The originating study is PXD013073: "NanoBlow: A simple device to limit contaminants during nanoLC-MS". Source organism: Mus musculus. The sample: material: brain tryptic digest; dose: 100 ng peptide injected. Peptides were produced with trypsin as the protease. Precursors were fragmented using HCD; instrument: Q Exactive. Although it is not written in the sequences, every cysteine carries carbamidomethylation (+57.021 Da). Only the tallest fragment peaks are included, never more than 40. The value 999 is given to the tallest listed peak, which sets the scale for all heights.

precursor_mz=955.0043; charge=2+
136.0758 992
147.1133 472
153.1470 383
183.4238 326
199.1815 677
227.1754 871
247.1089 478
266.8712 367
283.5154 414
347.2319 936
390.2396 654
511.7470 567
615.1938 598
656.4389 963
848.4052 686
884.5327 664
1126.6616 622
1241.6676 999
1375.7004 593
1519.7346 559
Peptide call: ILYMM[+15.9949]DEINNPVLTVK, likely / ILYM[+15.9949]MDEINNPVLTVK, long shot
Same sequence; the site is what is uncertain.
Observed mass: 1907.994 Da
Fragment assignments for the first candidate: 136.0758 is imm(Y), 147.1133 is y1, 199.1815 is a2, 227.1754 is b2, 347.2319 is y3, 390.2396 is b3, 656.4389 is y6, 884.5327 is y8, 1126.6616 is y10, 1241.6676 is y11, 1519.7346 is y13